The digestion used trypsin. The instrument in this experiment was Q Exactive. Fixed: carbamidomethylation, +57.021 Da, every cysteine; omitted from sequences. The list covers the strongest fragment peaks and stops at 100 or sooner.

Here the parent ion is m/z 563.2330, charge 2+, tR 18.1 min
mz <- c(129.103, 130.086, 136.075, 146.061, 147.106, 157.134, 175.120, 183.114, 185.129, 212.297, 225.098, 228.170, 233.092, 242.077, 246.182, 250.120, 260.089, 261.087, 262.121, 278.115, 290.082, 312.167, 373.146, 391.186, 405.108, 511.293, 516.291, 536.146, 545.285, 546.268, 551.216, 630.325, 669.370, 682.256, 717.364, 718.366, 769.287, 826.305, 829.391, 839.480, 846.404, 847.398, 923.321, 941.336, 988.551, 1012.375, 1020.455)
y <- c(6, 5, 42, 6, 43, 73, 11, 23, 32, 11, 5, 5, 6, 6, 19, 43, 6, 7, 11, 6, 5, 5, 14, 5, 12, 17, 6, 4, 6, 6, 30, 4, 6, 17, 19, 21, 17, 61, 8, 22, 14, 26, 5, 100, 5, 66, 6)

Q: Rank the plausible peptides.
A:
* LADGSMCEDK (99%)

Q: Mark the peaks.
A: 941.34 y8+, 157.13 a2+, 1012.38 y9+, 826.31 y7+, 185.13 b2+, 551.22 y4+, 769.29 y6+, 682.26 y5+, 405.11 int CED, 242.08 int DGS-H2O, 129.10 y1-H2O+, 260.09 int DGS, 923.32 y8-H2O+, 391.19 y3+, 130.09 y1-NH3+, 290.08 int CE, 536.15 int MCED

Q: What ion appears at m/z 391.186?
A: At m/z 391.186: y3+, corresponding to the last 3 residues (EDK), charge 1+.